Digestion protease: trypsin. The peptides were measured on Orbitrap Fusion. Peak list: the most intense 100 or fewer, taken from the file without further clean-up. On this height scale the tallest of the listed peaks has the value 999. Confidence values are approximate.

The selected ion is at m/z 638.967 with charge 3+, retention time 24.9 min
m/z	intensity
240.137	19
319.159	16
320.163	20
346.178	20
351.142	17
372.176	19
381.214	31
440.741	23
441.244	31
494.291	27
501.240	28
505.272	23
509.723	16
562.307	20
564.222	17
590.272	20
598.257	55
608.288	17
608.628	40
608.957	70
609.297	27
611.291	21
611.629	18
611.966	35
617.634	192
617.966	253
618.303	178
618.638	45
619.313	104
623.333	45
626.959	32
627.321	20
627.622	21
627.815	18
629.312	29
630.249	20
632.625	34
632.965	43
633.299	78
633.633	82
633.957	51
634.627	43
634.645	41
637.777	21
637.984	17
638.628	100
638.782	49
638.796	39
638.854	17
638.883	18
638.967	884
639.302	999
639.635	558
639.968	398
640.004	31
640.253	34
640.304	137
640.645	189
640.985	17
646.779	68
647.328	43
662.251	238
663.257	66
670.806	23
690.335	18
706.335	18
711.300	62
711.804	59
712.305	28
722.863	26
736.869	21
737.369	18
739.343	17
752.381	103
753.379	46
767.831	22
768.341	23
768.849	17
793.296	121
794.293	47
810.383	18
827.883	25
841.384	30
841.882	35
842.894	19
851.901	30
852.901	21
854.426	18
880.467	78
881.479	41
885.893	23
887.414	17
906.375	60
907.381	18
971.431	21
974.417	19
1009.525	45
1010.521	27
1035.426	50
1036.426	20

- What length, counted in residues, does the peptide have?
  15 residues in total.

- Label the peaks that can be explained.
  639.302 (p^3 13C), 638.967 (p^3), 639.635 (p^3 13C2), 639.968 (p^3 13C3), 617.966 (p-CH4SO^3 13C), 662.251 (b5), 617.634 (p-CH4SO^3), 618.303 (p-CH4SO^3 13C2), 793.296 (b6), 752.381 (y6), 633.633 (p-NH3^3 13C), 633.299 (p-NH3^3), 880.467 (y7), 646.779 (b10^2), 663.257 (b5 13C), 711.300 (b11^2), 906.375 (b7), 711.804 (b11^2 13C), 598.257 (b5-CH4SO), 1035.426 (b8), 794.293 (b6 13C), 753.379 (y6 13C), 623.333 (y5), 1009.525 (y8), 618.638 (p-CH4SO^3 13C3), 841.882 (b13^2 13C), 381.214 (y3), 841.384 (b13^2), 712.305 (b11^2 13C2), 494.291 (y4), 1010.521 (y8 13C), 440.741 (y7^2), 505.272 (y8^2), 767.831 (b12^2), 1036.426 (b8 13C), 627.321 (y10^2), 372.176 (int(EEI)), 907.381 (b7 13C)

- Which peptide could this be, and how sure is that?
  M(ox)RENDMLEKEEIFSK
Probability correct: 0.99
Alternative assignments: none

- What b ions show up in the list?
  b5, b6, b7, b8, b10, b11, b12 and b13.

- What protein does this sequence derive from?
  DNA-binding protein (BB050_00445, A0AAC9CWY9, Flavobacterium anhuiense), residues 6 to 20; it is shared, with other genes numbering 1.

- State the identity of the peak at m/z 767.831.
  You are looking at b12^2 at m/z 767.831, which corresponds to the first 12 residues (MRENDMLEKEEI), charge 2+.

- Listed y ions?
  y3, y4, y5, y6, y7, y8 and y10.